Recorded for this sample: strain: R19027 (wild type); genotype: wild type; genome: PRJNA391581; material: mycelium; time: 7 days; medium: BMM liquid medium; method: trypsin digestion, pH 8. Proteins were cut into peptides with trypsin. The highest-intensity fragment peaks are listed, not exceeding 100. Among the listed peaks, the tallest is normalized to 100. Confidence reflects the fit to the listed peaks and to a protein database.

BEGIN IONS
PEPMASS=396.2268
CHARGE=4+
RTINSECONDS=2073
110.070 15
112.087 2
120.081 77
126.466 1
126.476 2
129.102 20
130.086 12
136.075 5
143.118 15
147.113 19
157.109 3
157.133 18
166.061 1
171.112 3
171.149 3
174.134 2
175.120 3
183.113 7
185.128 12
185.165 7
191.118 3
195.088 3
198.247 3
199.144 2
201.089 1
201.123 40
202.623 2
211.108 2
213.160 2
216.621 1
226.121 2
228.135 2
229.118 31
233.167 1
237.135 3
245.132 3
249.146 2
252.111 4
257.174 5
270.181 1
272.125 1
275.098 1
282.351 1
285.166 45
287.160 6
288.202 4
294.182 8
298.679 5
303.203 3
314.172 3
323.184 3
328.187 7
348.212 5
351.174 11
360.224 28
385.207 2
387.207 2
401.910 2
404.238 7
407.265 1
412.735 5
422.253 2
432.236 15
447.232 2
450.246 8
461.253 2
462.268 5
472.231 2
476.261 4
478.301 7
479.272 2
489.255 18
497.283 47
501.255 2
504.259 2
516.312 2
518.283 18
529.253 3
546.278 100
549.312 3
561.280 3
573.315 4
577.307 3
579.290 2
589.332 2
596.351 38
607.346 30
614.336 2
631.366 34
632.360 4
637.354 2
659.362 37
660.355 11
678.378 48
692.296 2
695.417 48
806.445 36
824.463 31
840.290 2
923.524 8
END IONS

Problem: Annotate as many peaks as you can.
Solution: 147.113 (y1 +K); 303.203 (y3 +GV); 360.224 (y4 +G); 497.283 (y5 +H); 249.146 (y5++); 596.351 (y6 +V); 298.679 (y6++); 695.417 (y7 +V); 348.212 (y7++); 824.463 (y8 +E); 412.735 (y8++); 923.524 (y9 +V); 462.268 (y9++); 285.166 (b2 +RQ); 432.236 (b3 +F); 216.621 (b3++); 489.255 (b4 +G); 245.132 (b4++); 546.278 (b5 +G); 659.362 (b6 +L); 129.102 (y1-H2O); 130.086 (y1-NH3); 806.445 (y8-H2O); 472.231 (b4-NH3); 529.253 (b5-NH3); 257.174 (a2); 404.238 (a3); 518.283 (a5); 631.366 (a6); 143.118 (internal-GL-CO); 171.112 (internal-GL); 171.149 (internal-VV-CO); 185.165 (internal-LV-CO); 195.088 (internal-HG); 199.144 (internal-VV); 201.123 (internal-VE-CO); 211.108 (internal-VE-H2O); 213.160 (internal-LV); 228.135 (internal-GGL); 229.118 (internal-VE); 237.135 (internal-VH); 252.111 (internal-HGG); 270.181 (internal-GLV); 328.187 (internal-VEV); 110.070 (immonium H); 112.087 (immonium R-NH3); 120.081 (immonium F)

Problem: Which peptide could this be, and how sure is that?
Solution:
1. RQFGGLVEVVHGGVK	confident
Further peaks fit a co-eluting peptide: LAEAIFK, charge 2, m/z 396.24; its peaks: 185.128 (b2); 294.182 (y2); 314.172 (b3); 385.207 (b4); 407.265 (y3); 478.301 (y4); 607.346 (y5); 678.378 (y6)